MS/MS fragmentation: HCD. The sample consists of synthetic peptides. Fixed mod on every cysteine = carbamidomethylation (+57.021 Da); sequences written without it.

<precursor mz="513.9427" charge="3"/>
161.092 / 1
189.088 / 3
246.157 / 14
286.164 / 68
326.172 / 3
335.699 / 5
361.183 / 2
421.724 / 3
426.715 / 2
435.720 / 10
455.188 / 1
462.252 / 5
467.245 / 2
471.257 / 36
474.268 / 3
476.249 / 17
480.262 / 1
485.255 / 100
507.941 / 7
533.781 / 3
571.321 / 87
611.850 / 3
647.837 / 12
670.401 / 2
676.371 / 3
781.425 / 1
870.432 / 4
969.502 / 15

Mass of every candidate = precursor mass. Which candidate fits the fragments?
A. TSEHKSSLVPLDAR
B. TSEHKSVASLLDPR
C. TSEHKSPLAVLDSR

Best fit: A

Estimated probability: 0.99
Peak assignments: 485.255 (b9 2+), 571.321 (y5), 286.164 (y5 2+), 476.249 (b9-H2O 2+), 969.502 (b9), 246.157 (y2), 647.837 (b12 2+), 435.720 (b8 2+), 507.941 (prec-H2O 3+), 335.699 (y6 2+), 870.432 (b8), 474.268 (y4), 676.371 (y12 2+), 533.781 (b10 2+), 189.088 (b2), 326.172 (int. PLD), 611.850 (y11 2+), 426.715 (b8-H2O 2+), 361.183 (y3), 480.262 (y13 3+), 161.092 (a2), 455.188 (b4)